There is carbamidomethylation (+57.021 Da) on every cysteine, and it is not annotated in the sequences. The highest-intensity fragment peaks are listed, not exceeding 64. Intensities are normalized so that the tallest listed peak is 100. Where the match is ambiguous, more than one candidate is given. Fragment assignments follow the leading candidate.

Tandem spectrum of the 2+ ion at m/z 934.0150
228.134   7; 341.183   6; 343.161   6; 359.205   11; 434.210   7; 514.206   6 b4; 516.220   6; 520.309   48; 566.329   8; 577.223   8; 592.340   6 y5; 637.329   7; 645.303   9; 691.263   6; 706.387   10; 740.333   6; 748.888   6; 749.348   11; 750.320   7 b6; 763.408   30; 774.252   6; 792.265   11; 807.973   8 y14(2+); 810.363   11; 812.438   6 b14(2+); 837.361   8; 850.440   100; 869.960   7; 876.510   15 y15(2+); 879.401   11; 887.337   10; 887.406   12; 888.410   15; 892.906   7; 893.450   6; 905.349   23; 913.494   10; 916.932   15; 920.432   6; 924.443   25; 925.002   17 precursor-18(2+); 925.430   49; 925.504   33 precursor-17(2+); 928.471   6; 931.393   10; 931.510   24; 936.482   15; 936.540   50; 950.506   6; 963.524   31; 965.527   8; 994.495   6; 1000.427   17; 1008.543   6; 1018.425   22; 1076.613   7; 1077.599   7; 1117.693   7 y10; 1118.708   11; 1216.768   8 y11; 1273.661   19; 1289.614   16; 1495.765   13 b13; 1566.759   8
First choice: DHFNHVILSVLGYKPK [0.90]
Modified residues: none
Formula: C88H135N23O22

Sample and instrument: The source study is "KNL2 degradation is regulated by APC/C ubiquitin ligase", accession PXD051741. This one is from Arabidopsis thaliana. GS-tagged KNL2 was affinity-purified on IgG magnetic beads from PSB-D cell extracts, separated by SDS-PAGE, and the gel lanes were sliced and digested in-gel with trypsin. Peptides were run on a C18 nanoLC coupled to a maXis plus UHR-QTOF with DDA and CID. Conditions of this sample: extract: IgG bead affinity purification, in-gel tryptic digest. For digestion, trypsin was used. Spectrometer: maXis.